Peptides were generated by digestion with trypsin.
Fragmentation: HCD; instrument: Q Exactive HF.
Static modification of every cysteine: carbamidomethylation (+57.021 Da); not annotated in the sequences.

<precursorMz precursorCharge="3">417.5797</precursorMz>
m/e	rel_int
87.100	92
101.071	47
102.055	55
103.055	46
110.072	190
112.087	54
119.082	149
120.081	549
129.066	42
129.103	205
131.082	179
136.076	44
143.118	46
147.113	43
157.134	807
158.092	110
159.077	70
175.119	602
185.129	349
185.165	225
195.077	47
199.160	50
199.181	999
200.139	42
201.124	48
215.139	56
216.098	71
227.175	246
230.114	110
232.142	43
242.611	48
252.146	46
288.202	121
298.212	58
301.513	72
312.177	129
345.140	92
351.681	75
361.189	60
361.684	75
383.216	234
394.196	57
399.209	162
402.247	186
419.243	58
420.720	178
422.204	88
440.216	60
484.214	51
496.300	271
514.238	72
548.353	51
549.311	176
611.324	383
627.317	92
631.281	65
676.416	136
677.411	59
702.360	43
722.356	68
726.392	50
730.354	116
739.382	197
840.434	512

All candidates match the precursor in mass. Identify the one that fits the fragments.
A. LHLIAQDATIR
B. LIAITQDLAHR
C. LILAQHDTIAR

B fits best. Count the b and y ions that match: 4 for A, 10 for B and 5 for C.

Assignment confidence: near certain
Identified fragments: [(199.18, "a2"), (157.13, "int. IA-CO"), (175.12, "y1"), (840.43, "y7"), (611.32, "y5"), (185.13, "int. IA"), (496.30, "y4"), (227.18, "b2"), (383.22, "y3"), (739.38, "y6"), (110.07, "immonium H"), (420.72, "y7²⁺"), (312.18, "y2"), (230.11, "int. TQ"), (158.09, "y1-NH3"), (345.14, "int. TQD"), (361.68, "y6-NH3²⁺"), (722.36, "y6-NH3"), (361.19, "y6-H2O²⁺"), (298.21, "b3"), (215.14, "int. IT"), (112.09, "immonium R-NH3"), (101.07, "immonium Q")]